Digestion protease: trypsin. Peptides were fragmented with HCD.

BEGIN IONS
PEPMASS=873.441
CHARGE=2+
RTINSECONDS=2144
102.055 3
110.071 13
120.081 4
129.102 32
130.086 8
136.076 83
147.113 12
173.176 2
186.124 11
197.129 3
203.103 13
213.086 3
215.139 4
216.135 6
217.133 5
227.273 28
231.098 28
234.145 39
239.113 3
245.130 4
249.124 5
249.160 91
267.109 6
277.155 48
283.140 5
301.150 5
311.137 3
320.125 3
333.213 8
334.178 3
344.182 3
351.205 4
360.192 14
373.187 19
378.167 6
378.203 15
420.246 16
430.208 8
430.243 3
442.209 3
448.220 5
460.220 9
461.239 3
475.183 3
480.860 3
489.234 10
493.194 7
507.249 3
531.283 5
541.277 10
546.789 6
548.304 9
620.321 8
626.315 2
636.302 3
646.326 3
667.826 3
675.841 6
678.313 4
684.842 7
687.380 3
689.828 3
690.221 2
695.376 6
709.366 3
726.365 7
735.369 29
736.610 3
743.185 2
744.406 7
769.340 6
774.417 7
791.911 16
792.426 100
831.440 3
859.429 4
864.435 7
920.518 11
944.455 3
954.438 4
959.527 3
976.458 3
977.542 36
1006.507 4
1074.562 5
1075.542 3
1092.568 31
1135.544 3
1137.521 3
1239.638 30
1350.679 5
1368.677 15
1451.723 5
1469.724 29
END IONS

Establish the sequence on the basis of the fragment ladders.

Neutral precursor mass: 1744.867 Da, from m/z 873.441 at charge 2+.

The y ions, taken from the C-terminus, build up from water plus a proton (19.018):
y1 147.113: +128.095 = K
y2 234.145: +87.032 = S
y3 333.213: +99.068 = V
y4 420.246: +87.033 = S
y5 548.304: +128.058 = Q
y6 695.376: +147.072 = F
y7 792.426: +97.050 = P
y8 920.518: +128.092 = K
y9 977.542: +57.024 = G
y10 1092.568: +115.026 = D
y11 1239.638: +147.070 = F
y12 1368.677: +129.039 = E
y13 1469.724: +101.047 = T
What remains between the final y ion and the whole peptide (MH+)? 276.15 = perhaps L/I + Y (order unknown)

b ions: N-terminus first, starting mass one proton (1.007):
b2 277.155: +276.148 = perhaps L/I + Y (order unknown)
b3 378.203: +101.048 = T
b4 507.249: +129.046 = E
b6 769.340: +262.091 = perhaps D + F, or M + M (order unknown)

From these steps alone: <gap 276.148>TEFDGKPFQSVSK.

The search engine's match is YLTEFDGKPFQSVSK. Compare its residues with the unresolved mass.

YL accounts for the 276.148 gap (calc. 276.147).
The peptide's calculated mass is 1744.867 Da.

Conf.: very high
Fragment ions: 147.113 (y1), 234.145 (y2), 333.213 (y3), 420.246 (y4), 548.304 (y5), 695.376 (y6), 792.426 (y7), 920.518 (y8), 977.542 (y9), 1092.568 (y10), 546.789 (y10^2), 1239.638 (y11), 620.321 (y11^2), 1368.677 (y12), 684.842 (y12^2), 1469.724 (y13), 735.369 (y13^2), 791.911 (y14^2), 277.155 (b2), 378.203 (b3), 507.249 (b4), 769.340 (b6), 129.102 (y1-H2O), 130.086 (y1-NH3), 216.135 (y2-H2O), 531.283 (y5-NH3), 774.417 (y7-H2O), 959.527 (y9-H2O), 1074.562 (y10-H2O), 1075.542 (y10-NH3), 1350.679 (y12-H2O), 675.841 (y12-H2O^2), 1451.723 (y13-H2O), 726.365 (y13-H2O^2), 360.192 (b3-H2O), 489.234 (b4-H2O), 636.302 (b5-H2O), 249.160 (a2), 864.435 (precursor-H2O^2), 186.124 (internal-GK), 197.129 (internal-LT-H2O), 203.103 (internal-TE-CO), 213.086 (internal-TE-H2O), 215.139 (internal-LT), 217.133 (internal-PF-CO), 231.098 (internal-TE), 245.130 (internal-PF), 301.150 (internal-DGK), 320.125 (internal-FDG), 344.182 (internal-LTE), 373.187 (internal-PFQ), 378.167 (internal-TEF), 430.243 (internal-GKPF), 448.220 (internal-FDGK), 460.220 (internal-PFQS), 493.194 (internal-TEFD), 102.055 (Imm-E), 120.081 (Imm-F), 136.076 (Imm-Y)